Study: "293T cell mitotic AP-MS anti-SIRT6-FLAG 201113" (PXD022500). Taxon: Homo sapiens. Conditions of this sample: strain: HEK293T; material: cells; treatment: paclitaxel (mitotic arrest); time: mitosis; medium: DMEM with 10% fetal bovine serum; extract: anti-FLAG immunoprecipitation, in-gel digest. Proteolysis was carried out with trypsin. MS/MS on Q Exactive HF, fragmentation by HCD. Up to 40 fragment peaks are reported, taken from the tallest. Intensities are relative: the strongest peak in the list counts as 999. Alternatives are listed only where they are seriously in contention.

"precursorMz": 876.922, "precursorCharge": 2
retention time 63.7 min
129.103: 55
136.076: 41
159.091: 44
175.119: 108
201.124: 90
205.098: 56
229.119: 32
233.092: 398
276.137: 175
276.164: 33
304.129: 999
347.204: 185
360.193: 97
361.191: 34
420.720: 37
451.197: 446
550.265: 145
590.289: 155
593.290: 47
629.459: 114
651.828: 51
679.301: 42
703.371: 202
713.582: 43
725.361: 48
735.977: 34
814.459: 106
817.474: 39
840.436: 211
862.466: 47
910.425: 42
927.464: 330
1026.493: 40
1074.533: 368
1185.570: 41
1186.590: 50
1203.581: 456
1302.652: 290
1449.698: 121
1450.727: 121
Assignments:
| m/z | ion |
|---|---|
| 175.119 | y1 +R |
| 276.164 | y2 +T |
| 347.204 | y3 +A |
| 590.289 | y5 +QD |
| 703.371 | y6 +L |
| 840.436 | y7 +H |
| 420.720 | y7++ |
| 927.464 | y8 +S |
| 1074.533 | y9 +F |
| 1203.581 | y10 +E |
| 1302.652 | y11 +V |
| 651.828 | y11++ |
| 1449.698 | y12 +F |
| 725.361 | y12++ |
| 233.092 | b2 +[Formyl]-GF |
| 304.129 | b3 +A |
| 451.197 | b4 +F |
| 550.265 | b5 +V |
| 1185.570 | y10-H2O |
| 593.290 | y10-H2O++ |
| 205.098 | a2 |
| 276.137 | a3 |
| 201.124 | int. VE-CO |
| 229.119 | int. VE |
Assignment: [Formyl]-GFAFVEFSHLQDATR (high)
Modifications: formylation on the N-terminus
Elemental formula: C80H113N21O24
Intensity explained: 84%
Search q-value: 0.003
Protein: RNA-binding protein 10 (RBM10, P98175)
Protein positions: 172-186
Organism: Homo sapiens
Measured neutral mass: 1751.829 Da
Residues whose order the peaks leave open: G1-F2, Q11-D12